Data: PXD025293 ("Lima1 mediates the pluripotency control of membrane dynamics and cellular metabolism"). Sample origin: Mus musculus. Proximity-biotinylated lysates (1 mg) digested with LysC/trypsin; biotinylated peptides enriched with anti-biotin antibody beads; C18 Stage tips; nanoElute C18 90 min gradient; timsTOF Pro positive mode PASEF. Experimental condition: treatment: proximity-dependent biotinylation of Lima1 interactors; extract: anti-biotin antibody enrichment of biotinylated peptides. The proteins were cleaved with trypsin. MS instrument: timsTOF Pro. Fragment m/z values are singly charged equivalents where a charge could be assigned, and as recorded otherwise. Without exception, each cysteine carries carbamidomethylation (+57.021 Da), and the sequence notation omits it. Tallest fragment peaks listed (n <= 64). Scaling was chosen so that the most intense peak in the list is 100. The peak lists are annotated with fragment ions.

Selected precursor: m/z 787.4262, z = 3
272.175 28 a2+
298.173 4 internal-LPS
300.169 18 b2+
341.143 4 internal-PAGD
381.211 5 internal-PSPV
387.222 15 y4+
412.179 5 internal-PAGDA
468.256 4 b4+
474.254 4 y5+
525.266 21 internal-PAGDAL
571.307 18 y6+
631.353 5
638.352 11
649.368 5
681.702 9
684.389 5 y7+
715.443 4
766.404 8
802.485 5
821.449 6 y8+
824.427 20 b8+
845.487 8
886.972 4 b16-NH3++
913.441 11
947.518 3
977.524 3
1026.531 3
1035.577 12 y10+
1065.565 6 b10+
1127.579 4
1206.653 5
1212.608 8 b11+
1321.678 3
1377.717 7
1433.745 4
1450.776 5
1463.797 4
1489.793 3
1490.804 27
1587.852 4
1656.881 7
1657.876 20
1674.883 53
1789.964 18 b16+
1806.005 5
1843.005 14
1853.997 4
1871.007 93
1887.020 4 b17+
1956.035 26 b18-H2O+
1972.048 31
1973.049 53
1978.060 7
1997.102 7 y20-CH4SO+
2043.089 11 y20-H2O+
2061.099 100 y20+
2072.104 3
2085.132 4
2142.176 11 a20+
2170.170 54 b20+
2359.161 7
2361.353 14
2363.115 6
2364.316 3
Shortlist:
* WLPAGDALLQM[Oxidation]ITIHLPSPVTA (confidence 0.99)
Calculated mass: 2359.2610 Da | Precursor mass error: -1.8 ppm | Explained intensity: 47% | Backbone bonds with an ion: 12 of 21 | Source protein: Elongation factor 2 (Eef2, P58252) | Measured neutral mass: 2359.257 Da | Residues whose order the peaks leave open: W1-L2, P3-A4, G5-L8, L9-Q10, T13-I14, P19-V20, T21-A22